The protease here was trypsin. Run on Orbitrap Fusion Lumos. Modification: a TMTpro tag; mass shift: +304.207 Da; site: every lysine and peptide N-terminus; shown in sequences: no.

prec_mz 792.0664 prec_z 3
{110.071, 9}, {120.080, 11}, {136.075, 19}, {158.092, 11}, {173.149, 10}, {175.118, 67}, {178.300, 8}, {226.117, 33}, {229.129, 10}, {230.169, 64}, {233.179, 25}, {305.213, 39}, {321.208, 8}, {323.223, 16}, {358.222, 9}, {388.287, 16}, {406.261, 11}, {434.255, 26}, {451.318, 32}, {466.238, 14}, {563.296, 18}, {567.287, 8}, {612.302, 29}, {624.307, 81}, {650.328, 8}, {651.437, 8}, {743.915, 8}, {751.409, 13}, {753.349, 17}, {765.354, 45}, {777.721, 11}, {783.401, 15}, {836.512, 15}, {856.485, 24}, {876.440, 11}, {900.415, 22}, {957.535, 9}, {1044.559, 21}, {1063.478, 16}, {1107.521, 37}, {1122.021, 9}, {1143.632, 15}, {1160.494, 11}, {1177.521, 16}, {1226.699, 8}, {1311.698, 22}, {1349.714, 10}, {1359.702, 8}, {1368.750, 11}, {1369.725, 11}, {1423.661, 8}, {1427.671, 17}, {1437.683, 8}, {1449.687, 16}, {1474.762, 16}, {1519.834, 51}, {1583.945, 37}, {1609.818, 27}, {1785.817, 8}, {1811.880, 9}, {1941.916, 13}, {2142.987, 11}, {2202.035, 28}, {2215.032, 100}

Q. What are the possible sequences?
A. EESDKNYFEGTGYAR (99%)

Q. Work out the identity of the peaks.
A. y1 = 175.118, y4 = 466.238, y5 = 567.287, y6 = 624.307, y7 = 753.349, y8 = 900.415, y9 = 1063.478, y10 = 1177.521, y11 = 1609.818, y13 = 1811.880, b1 = 434.255, b2 = 563.296, b3 = 650.328, b4 = 765.354, b6 = 1311.698, b7 = 1474.762, y1-NH3 = 158.092, y2-NH3 = 229.129, y10-NH3 = 1160.494, a1 = 406.261, immonium F = 120.080, immonium Y = 136.075, whole tag = 305.213